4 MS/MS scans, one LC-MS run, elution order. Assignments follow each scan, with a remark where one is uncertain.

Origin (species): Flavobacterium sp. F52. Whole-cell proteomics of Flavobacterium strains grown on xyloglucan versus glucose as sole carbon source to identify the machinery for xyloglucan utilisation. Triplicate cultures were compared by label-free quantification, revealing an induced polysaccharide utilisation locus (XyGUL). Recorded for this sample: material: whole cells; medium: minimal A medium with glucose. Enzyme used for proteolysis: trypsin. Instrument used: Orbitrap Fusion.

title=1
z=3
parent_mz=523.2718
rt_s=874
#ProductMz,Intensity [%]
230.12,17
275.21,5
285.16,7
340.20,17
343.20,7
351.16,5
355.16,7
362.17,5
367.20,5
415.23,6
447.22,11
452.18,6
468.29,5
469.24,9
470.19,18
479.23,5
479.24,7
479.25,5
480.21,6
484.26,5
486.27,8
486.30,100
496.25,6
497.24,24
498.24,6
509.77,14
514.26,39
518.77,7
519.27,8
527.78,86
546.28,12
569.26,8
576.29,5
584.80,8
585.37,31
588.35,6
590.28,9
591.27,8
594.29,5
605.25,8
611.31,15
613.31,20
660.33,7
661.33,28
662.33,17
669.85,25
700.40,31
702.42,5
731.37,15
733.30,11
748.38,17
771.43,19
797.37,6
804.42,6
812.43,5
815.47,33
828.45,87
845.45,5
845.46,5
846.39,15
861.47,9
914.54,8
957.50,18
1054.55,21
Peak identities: y4+ at 486.30, b5+ at 514.26, b5-NH3+ at 497.24, int PNK at 340.20, b2+ at 230.12, b6+ at 611.31, y9-H2O++ at 469.24, a5+ at 486.27, y13-NH3++ at 660.33, b3+ at 343.20, b5-H2O+ at 496.25, b8+ at 797.37, b6-NH3+ at 594.29, y2+ at 275.21, y4-H2O+ at 468.29
Candidate: TQIGNPEGPDAPNKK selected as M+2 - 0.98
Formula: C66H108N20O24 | Protein match: Fructose-bisphosphate aldolase (fbaA, A0A1G5AYS1) | Neutral mass: 1566.794 Da (M+2 peak) | Order not shown by the fragments: T1-Q2, G4-N5, E7-G8, P9-A11, P12-N13

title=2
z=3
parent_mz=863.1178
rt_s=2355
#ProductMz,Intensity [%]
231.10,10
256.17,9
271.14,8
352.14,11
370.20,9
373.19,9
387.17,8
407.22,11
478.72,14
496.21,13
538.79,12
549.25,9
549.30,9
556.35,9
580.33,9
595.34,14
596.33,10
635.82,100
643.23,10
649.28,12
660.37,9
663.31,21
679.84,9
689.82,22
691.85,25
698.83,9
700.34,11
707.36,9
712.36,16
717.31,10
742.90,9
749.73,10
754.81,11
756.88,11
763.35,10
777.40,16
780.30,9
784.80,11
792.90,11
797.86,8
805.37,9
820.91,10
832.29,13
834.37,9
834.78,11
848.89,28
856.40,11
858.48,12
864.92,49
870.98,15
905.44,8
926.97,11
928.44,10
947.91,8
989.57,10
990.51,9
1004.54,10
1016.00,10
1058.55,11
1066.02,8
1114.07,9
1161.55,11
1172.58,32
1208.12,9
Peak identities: no assignments
Candidate: no confident match
Neutral mass: 2586.332 Da

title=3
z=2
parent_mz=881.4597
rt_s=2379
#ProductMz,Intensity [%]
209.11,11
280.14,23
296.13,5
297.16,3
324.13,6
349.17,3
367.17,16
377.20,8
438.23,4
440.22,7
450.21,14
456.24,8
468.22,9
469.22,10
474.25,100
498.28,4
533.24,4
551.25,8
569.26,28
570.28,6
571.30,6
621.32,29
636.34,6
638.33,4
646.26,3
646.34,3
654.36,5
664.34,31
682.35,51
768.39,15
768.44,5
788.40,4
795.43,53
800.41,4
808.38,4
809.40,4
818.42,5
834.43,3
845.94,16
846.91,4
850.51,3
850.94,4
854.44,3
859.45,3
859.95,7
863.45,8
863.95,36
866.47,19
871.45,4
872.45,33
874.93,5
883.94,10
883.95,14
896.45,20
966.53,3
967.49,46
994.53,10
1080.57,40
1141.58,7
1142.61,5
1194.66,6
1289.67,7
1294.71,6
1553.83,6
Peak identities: b8+ at 795.43, b7+ at 682.35, precursor-NH3++ at 872.45, b7-H2O+ at 664.34, b6+ at 569.26, b3+ at 280.14, b9+ at 866.47, b4+ at 367.17, y14-NH3++ at 768.39, b5-H2O+ at 450.21, b2+ at 209.11, b10+ at 994.53, b5+ at 468.22, b6-H2O+ at 551.25, a5+ at 440.22, b11+ at 1141.58, b11++ at 571.30, int HAS at 296.13, a7+ at 654.36, y11-H2O++ at 638.33, b4-H2O+ at 349.17
Candidate: AHASTTIIAQFFPNDK selected as M+1 - 0.50; alternatively AHASTTIIAQFFPNNK selected as M+2 - 0.05; alternatively none of these - 0.45
The evidence is split between these peptides.
Neutral mass: 1760.905 Da (M+1 peak)

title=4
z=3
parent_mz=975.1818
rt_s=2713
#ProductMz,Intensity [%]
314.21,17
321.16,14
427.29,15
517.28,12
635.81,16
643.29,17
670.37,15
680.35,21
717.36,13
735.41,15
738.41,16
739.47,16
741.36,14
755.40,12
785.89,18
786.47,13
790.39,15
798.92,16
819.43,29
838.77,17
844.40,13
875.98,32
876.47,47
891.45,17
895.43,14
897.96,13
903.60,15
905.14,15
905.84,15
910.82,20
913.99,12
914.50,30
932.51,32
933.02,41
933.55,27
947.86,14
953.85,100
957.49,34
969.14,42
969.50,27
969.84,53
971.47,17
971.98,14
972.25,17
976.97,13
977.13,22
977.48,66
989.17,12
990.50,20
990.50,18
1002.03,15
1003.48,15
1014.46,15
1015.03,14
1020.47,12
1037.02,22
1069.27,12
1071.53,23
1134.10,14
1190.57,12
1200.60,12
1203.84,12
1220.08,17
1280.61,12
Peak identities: no assignments
Candidate: none found
Neutral mass: 2922.524 Da